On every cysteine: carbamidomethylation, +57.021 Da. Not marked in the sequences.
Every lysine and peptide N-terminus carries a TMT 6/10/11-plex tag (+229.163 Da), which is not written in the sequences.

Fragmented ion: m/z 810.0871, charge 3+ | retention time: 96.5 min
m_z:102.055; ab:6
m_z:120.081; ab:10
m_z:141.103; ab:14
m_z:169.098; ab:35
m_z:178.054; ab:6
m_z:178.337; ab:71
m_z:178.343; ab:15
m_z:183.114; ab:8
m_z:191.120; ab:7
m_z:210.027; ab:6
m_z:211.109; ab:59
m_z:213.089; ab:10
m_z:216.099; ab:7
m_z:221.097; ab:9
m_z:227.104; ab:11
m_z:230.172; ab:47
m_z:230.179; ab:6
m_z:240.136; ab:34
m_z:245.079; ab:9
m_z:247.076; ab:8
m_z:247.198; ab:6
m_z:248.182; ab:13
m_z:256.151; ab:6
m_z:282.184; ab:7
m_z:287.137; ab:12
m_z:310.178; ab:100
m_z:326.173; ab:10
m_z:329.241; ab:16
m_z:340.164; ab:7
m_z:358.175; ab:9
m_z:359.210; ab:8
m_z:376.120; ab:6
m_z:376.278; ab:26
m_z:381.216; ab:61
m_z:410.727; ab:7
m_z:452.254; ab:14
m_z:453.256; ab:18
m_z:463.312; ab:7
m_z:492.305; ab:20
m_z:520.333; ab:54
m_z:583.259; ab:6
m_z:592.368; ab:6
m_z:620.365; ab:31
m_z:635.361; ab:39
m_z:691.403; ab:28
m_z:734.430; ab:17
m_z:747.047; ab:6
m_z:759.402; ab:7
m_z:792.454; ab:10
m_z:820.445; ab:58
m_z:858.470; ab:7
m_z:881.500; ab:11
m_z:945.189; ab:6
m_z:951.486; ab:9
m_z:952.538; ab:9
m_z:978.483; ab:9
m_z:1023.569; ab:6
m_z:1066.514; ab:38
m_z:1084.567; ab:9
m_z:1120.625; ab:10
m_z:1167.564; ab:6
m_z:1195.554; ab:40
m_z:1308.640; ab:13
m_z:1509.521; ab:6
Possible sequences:
1. VYQAEMDELPAAFVDGSK, 99%
Chemical formula: C103[13C]8H172N22[15N]2O34S | Precursor error: -0.1 ppm | Bond coverage: 17 of 17 | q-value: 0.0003 | Protein: Repulsive guidance molecule A (RGMA, Q96B86) | Protein's organism: Homo sapiens | Neutral mass: 2427.239 Da
Fragment annotation: y1 (376.278), y2 (463.312), y3 (520.333), y4 (635.361), y5 (734.430), y6 (881.500), y7 (952.538), y8 (1023.569), y9 (1120.625), b1 (329.241), b2 (492.305), b3 (620.365), b4 (691.403), b5 (820.445), b6 (951.486), b7 (1066.514), b8 (1195.554), b9 (1308.640), a3 (592.368), a5 (792.454), a8 (1167.564), PAA internal (240.136), LPA internal (282.184), EMD internal (376.120), Imm-E (102.055), Imm-F (120.081), cleaved tag (230.172)

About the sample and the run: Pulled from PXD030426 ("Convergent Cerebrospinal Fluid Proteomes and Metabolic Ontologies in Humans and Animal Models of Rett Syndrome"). The study covers Homo sapiens and Rattus norvegicus. Enzymatic digestion was performed using trypsin. How were the spectra acquired? On Orbitrap Fusion Lumos, using HCD.